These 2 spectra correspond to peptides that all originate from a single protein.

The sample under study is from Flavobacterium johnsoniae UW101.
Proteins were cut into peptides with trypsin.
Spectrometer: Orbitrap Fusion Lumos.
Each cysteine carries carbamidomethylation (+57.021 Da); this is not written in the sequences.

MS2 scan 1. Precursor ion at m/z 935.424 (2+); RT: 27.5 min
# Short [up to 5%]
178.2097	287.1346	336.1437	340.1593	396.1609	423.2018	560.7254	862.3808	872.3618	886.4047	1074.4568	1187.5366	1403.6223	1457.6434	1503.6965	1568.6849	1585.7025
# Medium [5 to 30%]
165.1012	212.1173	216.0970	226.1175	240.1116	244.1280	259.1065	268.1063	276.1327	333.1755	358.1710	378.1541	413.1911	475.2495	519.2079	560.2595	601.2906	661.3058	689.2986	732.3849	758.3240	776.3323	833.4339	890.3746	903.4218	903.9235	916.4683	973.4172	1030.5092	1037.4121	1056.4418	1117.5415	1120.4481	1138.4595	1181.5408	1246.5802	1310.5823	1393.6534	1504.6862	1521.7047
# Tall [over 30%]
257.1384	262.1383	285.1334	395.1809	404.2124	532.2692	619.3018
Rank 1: HFQFESNM[Oxidation]TLSGAAADK
Probability: 99%
What each peak is: 216.10 (internal-SGA); 244.13 (y2-H2O); 257.14 (a2); 262.14 (y2); 276.13 (internal-FQ); 285.13 (b2); 287.13 (internal-SGAA); 333.18 (y3); 395.18 (b3-H2O); 396.16 (b3-NH3); 404.21 (y4); 413.19 (b3); 423.20 (internal-FQF); 475.25 (y5); 519.21 (b8^2); 532.27 (y6); 560.26 (b4); 560.73 (b9-H2O^2); 601.29 (y7-H2O); 619.30 (y7); 661.31 (a5); 689.30 (b5); 732.38 (y8); 758.32 (b6-H2O); 776.33 (b6); 833.43 (y9); 862.38 (a7); 872.36 (b7-H2O); 890.37 (b7); 903.42 (prec-CH4SO^2); 903.92 (prec-CH4SO^2 iso1); 916.47 (y10-CH4SO); 973.42 (b8-CH4SO); 1030.51 (y11-CH4SO); 1037.41 (b8); 1074.46 (b9-CH4SO); 1117.54 (y12-CH4SO); 1120.45 (b9-H2O); 1138.46 (b9); 1181.54 (y12); 1187.54 (b10-CH4SO); 1246.58 (y13-CH4SO); 1310.58 (y13); 1393.65 (y14-CH4SO); 1457.64 (y14); 1521.70 (y15-CH4SO); 1568.68 (y15-NH3); 1585.70 (y15)

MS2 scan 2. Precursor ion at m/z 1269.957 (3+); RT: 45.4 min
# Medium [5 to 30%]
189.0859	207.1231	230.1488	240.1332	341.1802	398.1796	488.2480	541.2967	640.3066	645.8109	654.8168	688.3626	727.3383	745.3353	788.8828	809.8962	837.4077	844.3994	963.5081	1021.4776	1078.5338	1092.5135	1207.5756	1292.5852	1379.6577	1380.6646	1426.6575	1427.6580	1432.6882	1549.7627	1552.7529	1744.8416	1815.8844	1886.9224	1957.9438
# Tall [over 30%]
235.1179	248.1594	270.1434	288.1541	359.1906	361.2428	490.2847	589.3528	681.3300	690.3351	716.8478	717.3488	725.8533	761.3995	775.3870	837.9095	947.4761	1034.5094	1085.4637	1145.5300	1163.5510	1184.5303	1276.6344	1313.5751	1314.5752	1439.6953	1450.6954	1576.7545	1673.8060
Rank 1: TSVAFSLKEDETAAVSTIAAAAPHYLESWGDVEITK
Probability: 99%
What each peak is: 189.09 (b2); 207.12 (internal-PH-CO); 230.15 (y2-H2O); 235.12 (internal-PH); 240.13 (internal-AAP); 248.16 (y2); 270.14 (b3-H2O); 288.15 (b3); 341.18 (b4-H2O); 359.19 (b4); 361.24 (y3); 398.18 (internal-PHY); 488.25 (b5-H2O); 490.28 (y4); 589.35 (y5); 640.31 (internal-PHYLE); 645.81 (b12-H2O^2); 654.82 (b12^2); 681.33 (b13-H2O^2); 688.36 (b7-H2O); 690.34 (b13^2); 716.85 (b14-H2O^2); 717.35 (b14-H2O^2 iso1); 725.85 (b14^2); 727.34 (internal-PHYLES); 761.40 (y7); 775.39 (b15^2); 788.88 (y13^2); 809.90 (b16-H2O^2); 837.41 (y14^2); 837.91 (y14^2 iso1); 947.48 (y8); 963.51 (b9); 1034.51 (y9); 1078.53 (b10); 1145.53 (y10-H2O); 1163.55 (y10); 1207.58 (b11); 1276.63 (y11); 1379.66 (b13); 1380.66 (b13 iso1); 1432.69 (b14-H2O); 1439.70 (y12); 1450.70 (b14); 1549.76 (b15); 1552.75 (b30^2); 1576.75 (y13); 1673.81 (y14); 1744.84 (y15); 1815.88 (y16); 1886.92 (y17); 1957.94 (y18)

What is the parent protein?
4Fe-4S ferredoxin, iron-sulfur binding domain protein (Fjoh_1635, A5FJF2).

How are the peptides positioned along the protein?
HFQFESNMTLSGAAADK (279-295), TSVAFSLKEDETAAVSTIAAAAPHYLESWGDVEITK (430-465).

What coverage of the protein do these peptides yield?
covered=53; length=1019 residues; coverage=5%